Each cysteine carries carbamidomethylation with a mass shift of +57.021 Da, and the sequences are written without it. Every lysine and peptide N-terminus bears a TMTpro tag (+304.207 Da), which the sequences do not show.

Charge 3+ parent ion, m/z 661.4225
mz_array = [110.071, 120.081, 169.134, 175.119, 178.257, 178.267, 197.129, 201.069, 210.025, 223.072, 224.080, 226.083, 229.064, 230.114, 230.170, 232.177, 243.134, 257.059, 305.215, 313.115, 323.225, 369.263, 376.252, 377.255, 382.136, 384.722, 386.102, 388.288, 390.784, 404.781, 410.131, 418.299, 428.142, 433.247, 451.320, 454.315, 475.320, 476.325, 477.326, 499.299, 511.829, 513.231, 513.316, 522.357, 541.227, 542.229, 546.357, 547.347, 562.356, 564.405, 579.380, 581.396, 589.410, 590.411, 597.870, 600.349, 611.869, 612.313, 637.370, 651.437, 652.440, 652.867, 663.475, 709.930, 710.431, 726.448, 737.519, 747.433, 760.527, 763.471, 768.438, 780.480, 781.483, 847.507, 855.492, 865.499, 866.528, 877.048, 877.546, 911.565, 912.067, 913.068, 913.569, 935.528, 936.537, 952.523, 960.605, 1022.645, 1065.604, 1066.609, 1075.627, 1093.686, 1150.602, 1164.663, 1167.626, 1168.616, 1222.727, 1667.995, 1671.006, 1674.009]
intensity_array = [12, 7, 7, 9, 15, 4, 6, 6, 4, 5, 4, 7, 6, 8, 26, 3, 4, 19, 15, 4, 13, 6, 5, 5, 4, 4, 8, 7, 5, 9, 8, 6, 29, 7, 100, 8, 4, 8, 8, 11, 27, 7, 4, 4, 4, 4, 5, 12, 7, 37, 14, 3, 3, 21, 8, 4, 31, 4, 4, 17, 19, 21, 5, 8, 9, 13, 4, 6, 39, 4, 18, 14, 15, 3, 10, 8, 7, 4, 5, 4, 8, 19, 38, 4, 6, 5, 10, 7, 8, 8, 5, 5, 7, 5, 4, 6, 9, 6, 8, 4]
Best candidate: KAVDAEPVLK
Assignment confidence: 99%
Could also be: -
Formula: C72[13C]21H159N15[15N]6O24
Calculated mass: 1981.2393 Da
Error: +3.2 ppm
Share of listed intensity explained: 33%
Measured neutral mass: 1981.246 Da
Fragment assignments: 451.320 y1, 564.405 y2, 663.475 y3, 760.527 y4, 960.605 y6, 1075.627 y7, 737.519 b1, 369.263 b1 2+, 404.781 b2 2+, 454.315 b3 2+, 1022.645 b4, 511.829 b4 2+, 1093.686 b5, 547.347 b5 2+, 1222.727 b6, 611.869 b6 2+, 709.930 b8 2+, 305.215 tag ion, 710.431 b8 2+ isotope

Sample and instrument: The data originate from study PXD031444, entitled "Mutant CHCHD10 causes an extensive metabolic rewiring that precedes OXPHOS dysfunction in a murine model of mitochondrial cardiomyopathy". The sample comes from Mus musculus. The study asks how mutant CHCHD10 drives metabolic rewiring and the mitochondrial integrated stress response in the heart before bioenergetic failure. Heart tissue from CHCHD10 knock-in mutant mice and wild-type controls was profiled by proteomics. Conditions of this sample: material: heart. Peptides were generated by digestion with trypsin. Fragmentation was carried out by HCD, with Orbitrap Fusion Lumos as the instrument.